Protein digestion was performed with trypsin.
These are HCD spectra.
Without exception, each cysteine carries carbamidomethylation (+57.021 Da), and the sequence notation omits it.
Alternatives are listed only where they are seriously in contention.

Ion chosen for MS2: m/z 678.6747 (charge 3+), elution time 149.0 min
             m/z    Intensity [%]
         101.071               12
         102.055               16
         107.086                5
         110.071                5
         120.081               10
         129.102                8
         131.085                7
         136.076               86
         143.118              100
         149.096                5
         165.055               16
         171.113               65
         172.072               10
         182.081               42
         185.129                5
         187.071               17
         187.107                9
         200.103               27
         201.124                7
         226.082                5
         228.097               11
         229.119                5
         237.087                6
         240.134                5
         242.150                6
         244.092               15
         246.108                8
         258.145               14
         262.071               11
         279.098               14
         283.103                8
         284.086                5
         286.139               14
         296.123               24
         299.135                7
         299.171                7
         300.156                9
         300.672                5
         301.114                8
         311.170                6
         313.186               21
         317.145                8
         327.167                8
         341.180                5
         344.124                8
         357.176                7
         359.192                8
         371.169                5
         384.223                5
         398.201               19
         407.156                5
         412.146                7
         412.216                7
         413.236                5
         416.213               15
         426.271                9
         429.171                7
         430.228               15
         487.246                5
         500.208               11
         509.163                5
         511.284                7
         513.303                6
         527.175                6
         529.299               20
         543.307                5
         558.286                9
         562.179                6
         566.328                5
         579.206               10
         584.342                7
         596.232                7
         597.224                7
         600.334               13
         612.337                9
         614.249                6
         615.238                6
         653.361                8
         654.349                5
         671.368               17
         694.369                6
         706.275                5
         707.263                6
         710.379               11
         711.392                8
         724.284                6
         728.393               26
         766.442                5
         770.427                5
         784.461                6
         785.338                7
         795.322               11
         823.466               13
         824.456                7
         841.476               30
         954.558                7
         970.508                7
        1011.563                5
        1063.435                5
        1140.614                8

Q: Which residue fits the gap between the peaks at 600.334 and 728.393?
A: The gap equals 128.059 and corresponds to glutamine (Q), which has a residue mass of 128.059.

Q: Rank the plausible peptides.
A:
1. AVSSAIAQLLGEVAQGNENY (firm, 99%)

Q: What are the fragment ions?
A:
101.07: immonium Q
102.06: immonium E
136.08: immonium Y
143.12: a2
171.11: b2
172.07: int(GN)
182.08: y1
185.13: int(AI)
187.07: int(GE)
187.11: int(VS)
200.10: int(AQ)
201.12: int(EV-CO)
226.08: int(NE-H2O)
228.10: int(SSA-H2O)
229.12: int(EV)
240.13: b3-H2O
242.15: int(QL)
244.09: int(NE)
246.11: int(SSA)
258.15: b3
279.10: y2-NH3
283.10: int(GNE-H2O)
286.14: int(GEV)
296.12: y2
299.17: int(VAQ)
300.16: int(LGE)
301.11: int(GNE)
313.19: int(IAQ)
327.17: b4-H2O
357.18: int(GEVA)
359.19: int(SSAI)
371.17: int(AQGN)
384.22: int(AIAQ)
398.20: b5-H2O
407.16: y3-H2O
413.24: int(LLGE)
416.21: b5
426.27: int(IAQL)
429.17: int(QGNE)
511.28: b6-H2O
529.30: b6
579.21: y5-NH3
596.23: y5
600.33: b7
706.28: y6-H2O
707.26: y6-NH3
710.38: b8-H2O
724.28: y6
728.39: b8
795.32: y7
823.47: b9-H2O
824.46: b9-NH3
841.48: b9
954.56: b10
1063.44: y10-NH3
1140.61: b12

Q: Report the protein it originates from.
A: Talin-1 (TLN1, Q9Y490), residues 1097 to 1116.

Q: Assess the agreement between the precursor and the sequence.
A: The theoretical m/z is 678.6761, which gives an error of -2.1 ppm.

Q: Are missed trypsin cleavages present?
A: Zero missed sites.

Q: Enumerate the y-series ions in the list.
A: y1, y2, y5, y6 and y7.